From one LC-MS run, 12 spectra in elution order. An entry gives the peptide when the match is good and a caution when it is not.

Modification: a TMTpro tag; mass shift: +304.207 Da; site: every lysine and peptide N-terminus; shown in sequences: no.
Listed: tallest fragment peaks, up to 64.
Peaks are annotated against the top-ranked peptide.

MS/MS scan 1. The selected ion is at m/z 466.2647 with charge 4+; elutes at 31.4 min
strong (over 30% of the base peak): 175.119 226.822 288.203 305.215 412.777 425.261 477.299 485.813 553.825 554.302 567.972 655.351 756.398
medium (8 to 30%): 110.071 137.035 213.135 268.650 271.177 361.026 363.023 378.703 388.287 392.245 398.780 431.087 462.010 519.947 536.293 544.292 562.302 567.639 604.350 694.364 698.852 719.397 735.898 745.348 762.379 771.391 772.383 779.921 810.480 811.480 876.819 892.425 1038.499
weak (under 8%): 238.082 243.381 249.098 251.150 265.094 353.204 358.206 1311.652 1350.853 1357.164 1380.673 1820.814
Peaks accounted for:
175.12,y1 +R
288.20,y2 +L
425.26,y3 +H
213.14,y3++
554.30,y4 +E
655.35,y5 +T
756.40,y6 +T
378.70,y6++
1038.50,y8 +EH(+15.99)
735.90,y9++ +K
392.25,b1 +S
412.78,b2++ +K
477.30,b3++ +E
553.83,b4++ +H(+15.99)
604.35,b5++ +T
719.40,b7++ +TE
271.18,y2-NH3
536.29,y4-H2O
268.65,y4-H2O++
892.43,y7-NH3
462.01,prec-NH3++++
251.15,internal-HL
110.07,immonium H
305.22,intact tag
Rank 1: SKEH(+15.99)TTEHLR
Chance of being right: 90%
Intensity explained: 56%

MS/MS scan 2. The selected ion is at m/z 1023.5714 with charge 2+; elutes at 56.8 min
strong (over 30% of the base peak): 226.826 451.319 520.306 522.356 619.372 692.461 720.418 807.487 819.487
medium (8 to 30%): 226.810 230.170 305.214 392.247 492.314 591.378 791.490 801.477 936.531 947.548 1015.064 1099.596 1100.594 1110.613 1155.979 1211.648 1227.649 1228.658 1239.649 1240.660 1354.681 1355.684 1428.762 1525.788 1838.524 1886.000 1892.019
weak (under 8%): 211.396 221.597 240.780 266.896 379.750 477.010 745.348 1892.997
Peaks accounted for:
451.32,y1 +K
522.36,y2 +A
692.46,y4 +GI
807.49,y5 +N(+0.98)
936.53,y6 +E
1099.60,y7 +Y
1227.65,y8 +Q
392.25,b1 +S
520.31,b2 +Q
619.37,b3 +V
720.42,b4 +T
819.49,b5 +V
947.55,b6 +Q
1110.61,b7 +Y
1239.65,b8 +E
1354.68,b9 +N(+0.98)
801.48,b5-H2O
492.31,a2
591.38,a3
791.49,a5
1015.06,prec-NH3++
305.21,intact tag
1100.59,y7 isotope
1228.66,y8 isotope
1240.66,b8 isotope
Rank 1: SQVTVQYEN(+0.98)GIAK
Chance of being right: 99%
Intensity explained: 68%
Protein match: S-adenosylmethionine synthase (metK, Q6MPK2)

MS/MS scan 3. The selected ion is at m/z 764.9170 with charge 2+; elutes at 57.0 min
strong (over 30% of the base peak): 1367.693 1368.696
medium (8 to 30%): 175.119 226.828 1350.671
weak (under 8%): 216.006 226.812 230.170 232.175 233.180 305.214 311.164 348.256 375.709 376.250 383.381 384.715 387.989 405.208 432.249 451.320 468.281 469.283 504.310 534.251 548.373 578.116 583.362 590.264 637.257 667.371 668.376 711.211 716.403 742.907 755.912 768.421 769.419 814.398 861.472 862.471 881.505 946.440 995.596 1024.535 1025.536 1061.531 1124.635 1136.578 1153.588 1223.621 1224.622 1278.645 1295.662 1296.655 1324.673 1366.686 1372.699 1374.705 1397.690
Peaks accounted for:
175.12,y1 +R
405.21,y3 +TE
534.25,y4 +E
861.47,y7 +TLI
1024.54,y8 +Y
376.25,b1 +A
504.31,b2 +Q
667.37,b3 +Y
768.42,b4 +T
881.51,b5 +L
348.26,a1
755.91,prec-NH3++
305.21,intact tag
668.38,b3 isotope
769.42,b4 isotope
862.47,y7 isotope
1025.54,y8 isotope
Rank 1: AQYTLIETER picked at isotope +1
Chance of being right: 85%
Intensity explained: 18%
Protein match: Uncharacterized protein (Bd0401, Q6MQQ9)

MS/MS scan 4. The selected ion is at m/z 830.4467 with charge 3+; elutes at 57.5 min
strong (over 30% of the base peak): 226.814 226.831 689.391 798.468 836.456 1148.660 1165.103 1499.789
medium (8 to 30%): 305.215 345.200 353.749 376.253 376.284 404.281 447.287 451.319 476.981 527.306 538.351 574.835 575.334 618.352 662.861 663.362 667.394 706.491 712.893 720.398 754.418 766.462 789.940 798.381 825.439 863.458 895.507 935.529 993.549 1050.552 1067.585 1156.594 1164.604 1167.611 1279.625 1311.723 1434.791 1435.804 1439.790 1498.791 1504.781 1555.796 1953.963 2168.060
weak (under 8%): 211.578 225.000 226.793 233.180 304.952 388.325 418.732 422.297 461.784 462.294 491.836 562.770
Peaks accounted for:
706.49,y3 +VKR
353.75,y3++
461.78,y5++ +TD
1148.66,y7 +PE
574.84,y7++
1311.72,y8 +Y
1439.79,y9 +Q
720.40,y9++
376.25,b1 +A
447.29,b2 +A
618.35,b4 +GN
689.39,b5 +A
836.46,b6 +F
935.53,b7 +V
1050.55,b8 +D
305.22,intact tag
575.33,y7++ isotope
Rank 1: AAGNAFVDQYPETDVKR
Chance of being right: 99%
Intensity explained: 31%
Protein match: ATP synthase subunit alpha (atpA, Q6MGM5)
Peptide ends: one end was not made by the enzyme

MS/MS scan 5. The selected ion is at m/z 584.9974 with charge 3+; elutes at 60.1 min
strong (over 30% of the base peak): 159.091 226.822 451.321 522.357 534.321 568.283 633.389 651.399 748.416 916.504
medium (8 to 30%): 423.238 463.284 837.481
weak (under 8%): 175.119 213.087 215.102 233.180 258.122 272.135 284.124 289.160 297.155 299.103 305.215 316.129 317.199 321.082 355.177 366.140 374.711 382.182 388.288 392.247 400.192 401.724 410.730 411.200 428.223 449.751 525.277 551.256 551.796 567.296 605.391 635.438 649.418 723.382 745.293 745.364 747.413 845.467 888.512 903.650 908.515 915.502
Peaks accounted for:
451.32,y1 +K
522.36,y2 +A
651.40,y3 +E
837.48,y4 +W
908.52,y5 +A
392.25,b1 +S
463.28,b2 +A
534.32,b3 +A
633.39,b4 +V
748.42,b5 +D
845.47,b6 +P
916.50,b7 +A
317.20,y3-H2O++
410.73,y4-NH3++
551.80,y7-H2O++
605.39,a4
888.51,a7
213.09,internal-DP
215.10,internal-VD
258.12,internal-AW
284.12,internal-DPA
316.13,internal-WE
355.18,internal-PAW
159.09,immonium W
305.22,intact tag
Rank 1: SAAVDPAWEAK
Chance of being right: 99%
Intensity explained: 75%
Peptide ends: one end was not made by the enzyme

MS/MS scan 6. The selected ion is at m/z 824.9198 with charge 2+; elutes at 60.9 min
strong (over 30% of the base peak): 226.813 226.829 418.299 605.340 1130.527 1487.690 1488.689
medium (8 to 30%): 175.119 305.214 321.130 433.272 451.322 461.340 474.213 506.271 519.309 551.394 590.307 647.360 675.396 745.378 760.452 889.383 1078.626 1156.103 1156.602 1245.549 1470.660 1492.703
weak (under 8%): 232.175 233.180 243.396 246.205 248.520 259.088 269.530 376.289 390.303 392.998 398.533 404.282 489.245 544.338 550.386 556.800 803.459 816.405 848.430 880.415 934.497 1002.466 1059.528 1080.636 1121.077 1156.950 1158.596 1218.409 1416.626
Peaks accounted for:
175.12,y1 +R
590.31,y5
889.38,y8 +SN(-17.03)D
1002.47,y9 +L
1130.53,y10 +Q
1245.55,y11 +D
404.28,b1 +V
519.31,b2 +D
760.45,b4 +QL
1059.53,b7 +SN(-17.03)D
1158.60,b8 +V
474.21,y4-NH3
376.29,a1
816.41,prec-NH3++
305.21,intact tag
Rank 1: VDQLSN(-17.03)DVNAMR
Chance of being right: 70%

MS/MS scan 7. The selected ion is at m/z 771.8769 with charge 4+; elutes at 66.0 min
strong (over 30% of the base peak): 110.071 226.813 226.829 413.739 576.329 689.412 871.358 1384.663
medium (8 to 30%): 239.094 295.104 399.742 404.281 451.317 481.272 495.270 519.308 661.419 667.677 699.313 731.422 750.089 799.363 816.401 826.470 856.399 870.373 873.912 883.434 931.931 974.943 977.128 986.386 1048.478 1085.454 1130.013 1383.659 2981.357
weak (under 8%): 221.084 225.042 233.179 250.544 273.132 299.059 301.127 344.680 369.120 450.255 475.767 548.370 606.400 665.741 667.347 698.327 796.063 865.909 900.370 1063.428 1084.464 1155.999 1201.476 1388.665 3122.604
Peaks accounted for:
699.31,y5
871.36,y7 +GD
986.39,y8 +D
1085.45,y9 +V
873.91,y12++ +NKD
974.94,y14++ +SD
1048.48,y15++ +F
1130.01,y16++ +Y
799.36,y17+++ +H
404.28,b1 +V
519.31,b2 +D
576.33,b3 +G
689.41,b4 +L
826.47,b5 +H
413.74,b5++
495.27,b6++ +Y
667.35,b12+++
796.06,b16+++
661.42,a4
273.13,internal-HY-CO
301.13,internal-HY
110.07,immonium H
667.68,b12+++ isotope
Rank 1: VDGLHYFSDNKDVDGDQ(+0.98)TYMR
Chance of being right: 75%
Could also be: VDGLHYFSDN(+0.98)KDVDGDQTYMR [5%]
Too few site-determining ions to place the modification firmly.

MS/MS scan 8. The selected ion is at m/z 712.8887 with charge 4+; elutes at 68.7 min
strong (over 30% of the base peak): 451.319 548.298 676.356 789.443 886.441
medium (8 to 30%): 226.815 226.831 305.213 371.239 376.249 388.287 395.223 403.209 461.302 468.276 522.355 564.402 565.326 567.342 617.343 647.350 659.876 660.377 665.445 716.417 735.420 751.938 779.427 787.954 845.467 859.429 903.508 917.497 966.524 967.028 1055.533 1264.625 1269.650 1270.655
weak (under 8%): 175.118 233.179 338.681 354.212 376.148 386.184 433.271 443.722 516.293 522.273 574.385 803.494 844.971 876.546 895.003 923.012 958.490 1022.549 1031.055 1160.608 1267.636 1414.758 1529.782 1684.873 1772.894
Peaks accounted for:
175.12,y1 +R
403.21,y3 +PM
516.29,y4 +L
617.34,y5 +T
886.44,y8 +PGN(+0.98)
443.72,y8++
659.88,y9++ +K
716.42,y10++ +I
751.94,y11++ +A
844.97,y13++ +DA
923.01,y15++ +GV
966.52,y16++ +S
376.25,b1 +A
433.27,b2 +G
548.30,b3 +D
676.36,b4 +Q
789.44,b5 +I
917.50,b6 +Q
1160.61,b9 +SGV
386.18,y3-NH3
305.21,intact tag
660.38,y9++ isotope
Rank 1: AGDQIQSGVDAAIKPGN(+0.98)TLPMR
Chance of being right: 95%
Intensity explained: 45%

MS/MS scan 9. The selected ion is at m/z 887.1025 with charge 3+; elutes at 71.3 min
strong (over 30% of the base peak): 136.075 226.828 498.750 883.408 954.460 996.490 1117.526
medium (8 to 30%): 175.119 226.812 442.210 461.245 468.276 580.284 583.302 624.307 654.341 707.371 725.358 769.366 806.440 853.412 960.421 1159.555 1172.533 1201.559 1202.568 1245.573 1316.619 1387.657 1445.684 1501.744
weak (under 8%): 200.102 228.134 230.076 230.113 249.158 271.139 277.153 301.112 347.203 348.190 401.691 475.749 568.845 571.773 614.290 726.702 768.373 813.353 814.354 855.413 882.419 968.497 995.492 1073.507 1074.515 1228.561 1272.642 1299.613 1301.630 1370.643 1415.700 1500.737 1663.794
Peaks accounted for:
175.12,y1 +R
347.20,y3 +AT
461.25,y4 +N
624.31,y5 +Y
725.36,y6 +T
853.41,y7 +Q
954.46,y8 +T
1117.53,y9 +Y
1245.57,y10 +Q
1316.62,y11 +A
1387.66,y12 +A
1500.74,y13 +L
1663.79,y14 +Y
468.28,b1 +Y
583.30,b2 +D
654.34,b3 +A
769.37,b4 +N(+0.98)
883.41,b5 +N
996.49,b6 +I
1159.56,b7 +Y
1272.64,b8 +L
1228.56,y10-NH3
614.29,y10-H2O++
855.41,a5
968.50,a6
200.10,internal-AQ
228.13,internal-NI
230.08,internal-N(+0.98)N
230.11,internal-TQ
249.16,internal-IY-CO
271.14,internal-AAQ
277.15,internal-IY
301.11,internal-AN(+0.98)N
348.19,internal-YLA
136.08,immonium Y
1501.74,y13 isotope
Rank 1: YDAN(+0.98)NIYLAAQYTQTYNATR
Chance of being right: 95%
Intensity explained: 69%

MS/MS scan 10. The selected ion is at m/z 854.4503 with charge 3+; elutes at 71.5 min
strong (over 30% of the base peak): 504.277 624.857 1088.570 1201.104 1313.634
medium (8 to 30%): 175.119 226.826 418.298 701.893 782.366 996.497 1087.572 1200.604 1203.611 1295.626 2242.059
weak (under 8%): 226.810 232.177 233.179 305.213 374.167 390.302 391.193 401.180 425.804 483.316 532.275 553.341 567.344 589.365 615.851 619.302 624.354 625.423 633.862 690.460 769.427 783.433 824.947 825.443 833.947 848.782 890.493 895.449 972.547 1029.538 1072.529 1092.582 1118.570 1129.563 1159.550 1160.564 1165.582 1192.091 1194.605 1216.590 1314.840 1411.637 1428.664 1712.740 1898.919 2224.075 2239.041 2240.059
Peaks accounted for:
175.12,y1 +R
391.19,y3 +SE
504.28,y4 +L
619.30,y5 +D
782.37,y6 +Y
895.45,y7 +L
996.50,y8 +T
1159.55,y9 +Y
1216.59,y10 +G
1313.63,y11 +P
1428.66,y12 +D
1072.53,y16++
418.30,b1 +L
425.80,b2++ +K
483.32,b3++ +D
567.34,b5++ +GE(-18.01)
624.86,b6++ +D
701.89,b8++ +PG
783.43,b9++ +Y
833.95,b10++ +T
890.49,b11++ +L
1029.54,b13++ +YD
374.17,y3-NH3
1295.63,y11-H2O
1411.64,y12-NH3
615.85,b6-H2O++
824.95,b10-H2O++
825.44,b10-NH3++
390.30,a1
848.78,prec-NH3+++
532.28,internal-PGYTL
305.21,intact tag
Rank 1: LKDGE(-18.01)DPGYTLYDLSER
Chance of being right: 75%
Could also be: LKD(-18.01)GEDPGYTLYDLSER [10%]
Too few site-determining ions to place the modification firmly.

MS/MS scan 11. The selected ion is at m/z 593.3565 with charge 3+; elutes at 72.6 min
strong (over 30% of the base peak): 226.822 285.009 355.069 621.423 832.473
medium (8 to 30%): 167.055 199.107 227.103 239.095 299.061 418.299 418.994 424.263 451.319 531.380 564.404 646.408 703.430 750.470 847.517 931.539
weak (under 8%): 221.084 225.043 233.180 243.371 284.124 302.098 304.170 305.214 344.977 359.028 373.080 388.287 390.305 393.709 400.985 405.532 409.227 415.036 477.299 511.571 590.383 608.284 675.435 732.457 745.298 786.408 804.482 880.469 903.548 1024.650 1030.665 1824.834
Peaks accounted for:
451.32,y1 +K
564.40,y2 +L
621.42,y3 +G
750.47,y4 +E
847.52,y5 +P
424.26,y5++
418.30,b1 +I
531.38,b2 +I
646.41,b3 +N(+0.98)
703.43,b4 +G
832.47,b5 +E
931.54,b6 +V
732.46,y4-H2O
390.31,a1
675.44,a4
804.48,a5
903.55,a6
284.12,internal-PEG
302.10,internal-N(+0.98)GE
305.21,intact tag
Rank 1: IIN(+0.98)GEVPEGLK
Chance of being right: 99%
Intensity explained: 42%

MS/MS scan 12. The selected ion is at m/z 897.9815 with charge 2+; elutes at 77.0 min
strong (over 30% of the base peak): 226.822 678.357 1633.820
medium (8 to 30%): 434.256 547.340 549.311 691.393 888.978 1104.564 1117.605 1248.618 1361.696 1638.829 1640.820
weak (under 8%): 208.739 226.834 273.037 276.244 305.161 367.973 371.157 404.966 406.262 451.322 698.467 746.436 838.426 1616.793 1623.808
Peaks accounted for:
549.31,y4
678.36,y5 +E
1104.56,y9
1248.62,y11 +GS
1361.70,y12 +L
434.26,b1 +E
547.34,b2 +L
691.39,b4 +GS
1117.61,b8
305.16,y2-NH3
406.26,a1
888.98,prec-H2O++
Rank 1: ELGSPTLN(+0.98)ENLFR
Chance of being right: 85%
Intensity explained: 41%
Protein match: DNA-directed RNA polymerase subunit alpha (rpoA, Q6MJ36)

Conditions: Cleaved with trypsin. Measured on Orbitrap Fusion Lumos.